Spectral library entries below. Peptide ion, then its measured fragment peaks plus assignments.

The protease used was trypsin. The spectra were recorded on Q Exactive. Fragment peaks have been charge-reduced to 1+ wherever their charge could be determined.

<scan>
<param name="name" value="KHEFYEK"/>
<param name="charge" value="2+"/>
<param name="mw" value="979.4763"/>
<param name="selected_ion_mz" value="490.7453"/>
<mzs>101.07 101.11 102.06 110.07 120.08 127.09 129.07 129.10 130.09 136.08 147.11 159.09 170.06 175.12 183.11 187.07 215.14 231.12 239.11 240.13 244.16 249.10 249.13 258.14 266.16 267.11 276.15 277.12 283.14 377.19 396.16 414.17 439.22 577.24 586.28 587.30 706.28 715.33 834.38 852.39</mzs>
<intensities>0.12 0.05 0.10 0.43 0.07 0.04 0.10 1.00 0.35 0.23 0.45 0.10 0.08 0.09 0.07 0.07 0.05 0.33 0.06 0.06 0.04 0.06 0.06 0.23 0.05 0.17 0.16 0.06 0.04 0.05 0.12 0.07 0.06 0.04 0.12 0.04 0.08 0.20 0.04 0.63</intensities>
<annotation>"" "a1" "imm(E)" "imm(H)" "imm(F)" "" "" "y1-H2O" "y1-NH3" "imm(Y)" "y1" "" "" "" "" "" "" "" "HE-CO internal" "" "" "HE-H2O internal" "b2-NH3" "y2-H2O" "b2" "HE internal" "y2" "EF internal" "" "b3-H2O" "HEF-H2O internal" "HEF internal" "y3" "HEFY internal" "y4" "" "" "y5" "b6" "y6"</annotation>
</scan>
How sure: 99%

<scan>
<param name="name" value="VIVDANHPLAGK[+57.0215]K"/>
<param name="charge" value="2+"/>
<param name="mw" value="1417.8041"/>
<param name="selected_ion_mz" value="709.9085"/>
<mzs>110.07 129.10 130.09 136.08 141.10 147.11 169.10 175.12 185.16 186.12 187.11 198.12 201.12 213.16 226.12 234.14 249.16 286.14 297.15 332.23 346.17 347.23 364.19 389.25 433.21 449.27 460.28 509.24 510.29 524.31 537.24 670.42 749.39 807.47 921.52 992.56 1107.58 1206.64 1319.73 1419.80</mzs>
<intensities>0.20 0.19 0.10 0.44 0.10 0.19 0.07 0.06 1.00 0.06 0.07 0.06 0.06 0.60 0.15 0.29 0.07 0.08 0.04 0.05 0.45 0.10 0.21 0.14 0.06 0.08 0.14 0.05 0.06 0.06 0.07 0.76 0.06 0.07 0.05 0.16 0.25 0.47 0.08 0.87</intensities>
<annotation>"imm(H)" "y1-H2O" "y1-NH3" "" "" "y1" "" "" "a2" "" "" "" "" "b2" "" "" "" "VDA internal" "" "y2" "" "" "" "y3" "" "" "y4" "" "" "PLAGK[+57.0215] internal" "" "y6" "b7" "y7" "y8" "y9" "y10" "y11" "y12" ""</annotation>
</scan>
How sure: 90%

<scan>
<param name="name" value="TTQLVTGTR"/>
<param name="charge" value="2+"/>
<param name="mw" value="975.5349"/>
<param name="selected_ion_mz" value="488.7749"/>
<mzs>101.07 110.07 112.08 120.08 129.07 129.10 130.09 141.07 147.11 157.10 158.09 159.08 175.11 175.12 181.06 185.09 196.14 197.13 203.10 214.15 217.08 224.14 230.11 242.15 245.08 269.12 313.15 316.16 331.16 333.19 346.65 417.21 434.23 533.30 628.30 646.38 692.30 756.43 757.42 774.44</mzs>
<intensities>0.53 0.08 0.07 0.06 0.08 0.15 0.55 0.08 0.08 0.22 0.08 0.10 0.32 0.15 0.07 0.31 0.09 0.11 0.17 0.11 0.17 0.08 0.13 0.08 0.12 0.09 0.16 0.08 0.09 0.21 0.08 0.06 0.85 1.00 0.16 0.92 0.07 0.39 0.14 0.60</intensities>
<annotation>"imm(Q)" "" "" "" "" "" "" "TG-H2O internal" "" "" "y1-NH3" "TG internal" "a2" "y1" "" "b2-H2O" "" "" "b2" "QL-CO internal" "" "" "TQ internal" "QL internal" "" "" "b3-H2O" "y3-NH3" "b3" "y3" "" "y4-NH3" "y4" "y5" "" "y6" "" "y7-H2O" "y7-NH3" "y7"</annotation>
</scan>
How sure: 99%

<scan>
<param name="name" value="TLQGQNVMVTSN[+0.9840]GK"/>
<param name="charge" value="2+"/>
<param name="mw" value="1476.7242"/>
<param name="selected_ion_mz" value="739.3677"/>
<mzs>101.07 127.09 129.10 136.08 155.08 171.08 175.12 183.15 186.09 186.12 187.14 189.09 204.13 211.14 215.14 217.08 244.13 268.16 297.12 300.13 314.14 319.16 381.25 406.19 432.21 454.23 498.24 507.24 510.23 606.31 721.47 722.45 737.34 836.41 950.46 995.47 1052.49 1135.53 1245.59 1332.43</mzs>
<intensities>0.52 0.10 0.20 0.06 0.08 0.07 0.12 0.23 0.15 0.07 1.00 0.07 0.23 0.07 0.18 0.07 0.05 0.14 0.11 0.06 0.07 0.08 0.04 0.12 0.04 0.05 0.04 0.45 0.13 0.14 0.05 0.04 0.38 0.09 0.11 0.11 0.11 0.17 0.20 0.04</intensities>
<annotation>"imm(Q)" "" "y1-H2O" "" "" "TS-H2O internal" "" "" "QG internal" "y2-H2O" "a2" "TS internal" "y2" "" "b2" "" "" "" "" "GQN internal" "" "y3" "" "y4" "" "" "" "y5" "" "y6" "" "" "y7" "y8" "y9" "" "" "y11" "y12-H2O" ""</annotation>
</scan>
How sure: 99%